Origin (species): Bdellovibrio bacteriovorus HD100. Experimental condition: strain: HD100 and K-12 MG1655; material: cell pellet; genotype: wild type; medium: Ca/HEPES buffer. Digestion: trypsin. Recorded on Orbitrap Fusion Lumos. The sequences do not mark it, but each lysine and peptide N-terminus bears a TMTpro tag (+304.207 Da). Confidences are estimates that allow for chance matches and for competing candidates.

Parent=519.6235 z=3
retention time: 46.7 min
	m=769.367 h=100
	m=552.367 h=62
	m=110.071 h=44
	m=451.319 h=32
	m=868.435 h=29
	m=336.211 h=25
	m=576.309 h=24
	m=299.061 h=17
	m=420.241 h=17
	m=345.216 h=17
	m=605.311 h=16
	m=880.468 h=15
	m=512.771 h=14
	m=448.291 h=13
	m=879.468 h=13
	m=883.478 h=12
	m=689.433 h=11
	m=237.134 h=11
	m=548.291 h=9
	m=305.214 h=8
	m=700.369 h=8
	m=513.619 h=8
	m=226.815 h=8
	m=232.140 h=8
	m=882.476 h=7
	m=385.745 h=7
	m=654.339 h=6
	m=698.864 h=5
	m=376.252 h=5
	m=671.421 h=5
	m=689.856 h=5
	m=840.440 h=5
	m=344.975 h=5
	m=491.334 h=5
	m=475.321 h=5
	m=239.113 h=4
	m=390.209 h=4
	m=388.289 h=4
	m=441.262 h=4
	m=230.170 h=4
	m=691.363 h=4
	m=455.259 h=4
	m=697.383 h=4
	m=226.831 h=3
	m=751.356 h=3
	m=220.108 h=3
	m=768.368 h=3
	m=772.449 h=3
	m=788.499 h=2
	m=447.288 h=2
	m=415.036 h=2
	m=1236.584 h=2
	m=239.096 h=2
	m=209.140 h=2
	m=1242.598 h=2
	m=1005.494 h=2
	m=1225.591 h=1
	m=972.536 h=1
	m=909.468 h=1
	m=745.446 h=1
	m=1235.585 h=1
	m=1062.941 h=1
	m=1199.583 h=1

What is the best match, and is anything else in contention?
DFSDVHTK
Estimated confidence: 0.99

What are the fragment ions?
110.071 [immonium H]; 209.140 [int. VH-CO]; 237.134 [int. VH]; 239.113 [int. HT]; 305.214 [cleaved tag]; 336.211 [y3-H2O++]; 345.216 [y3++]; 385.745 [y4-H2O++]; 420.241 [b1+]; 451.319 [y1+]; 513.619 [parent-H2O+++]; 552.367 [y2+]; 654.339 [b3+]; 671.421 [y3-H2O+]; 751.356 [b4-H2O+]; 769.367 [b4+]; 788.499 [y4+]; 840.440 [a5+]; 868.435 [b5+]; 972.536 [y6-H2O+]; 1005.494 [b6+]